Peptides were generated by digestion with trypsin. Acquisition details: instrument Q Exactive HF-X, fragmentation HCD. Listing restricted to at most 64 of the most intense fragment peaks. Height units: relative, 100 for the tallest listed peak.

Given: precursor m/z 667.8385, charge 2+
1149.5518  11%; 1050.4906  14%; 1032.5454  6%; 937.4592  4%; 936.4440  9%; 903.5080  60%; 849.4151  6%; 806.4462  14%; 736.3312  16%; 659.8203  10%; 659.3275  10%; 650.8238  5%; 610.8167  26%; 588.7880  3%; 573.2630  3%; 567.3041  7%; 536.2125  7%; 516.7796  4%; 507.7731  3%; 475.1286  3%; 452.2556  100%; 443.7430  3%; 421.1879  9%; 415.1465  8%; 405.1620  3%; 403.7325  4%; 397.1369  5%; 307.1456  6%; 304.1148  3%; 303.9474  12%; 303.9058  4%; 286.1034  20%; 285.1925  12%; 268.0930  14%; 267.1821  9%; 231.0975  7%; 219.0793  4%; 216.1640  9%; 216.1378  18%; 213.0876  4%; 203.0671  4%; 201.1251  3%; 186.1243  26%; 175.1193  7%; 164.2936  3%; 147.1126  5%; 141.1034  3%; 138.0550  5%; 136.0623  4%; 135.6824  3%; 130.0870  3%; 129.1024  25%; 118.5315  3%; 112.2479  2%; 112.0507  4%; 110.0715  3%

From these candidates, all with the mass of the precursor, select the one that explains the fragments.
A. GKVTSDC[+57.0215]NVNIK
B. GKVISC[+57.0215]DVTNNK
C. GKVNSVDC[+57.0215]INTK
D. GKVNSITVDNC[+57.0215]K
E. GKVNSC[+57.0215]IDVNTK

Answer: D (GKVNSITVDNC[+57.0215]K).

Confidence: 99%
Matched peaks: 147.1126 = y1; 307.1456 = y2; 421.1879 = y3; 536.2125 = y4; 736.3312 = y6; 849.4151 = y7; 936.4440 = y8; 1050.4906 = y9; 1149.5518 = y10; 186.1243 = b2; 285.1925 = b3; 129.1024 = y1-H2O; 130.0870 = y1-NH3; 267.1821 = b3-H2O; 659.3275 = prec-NH3(2+)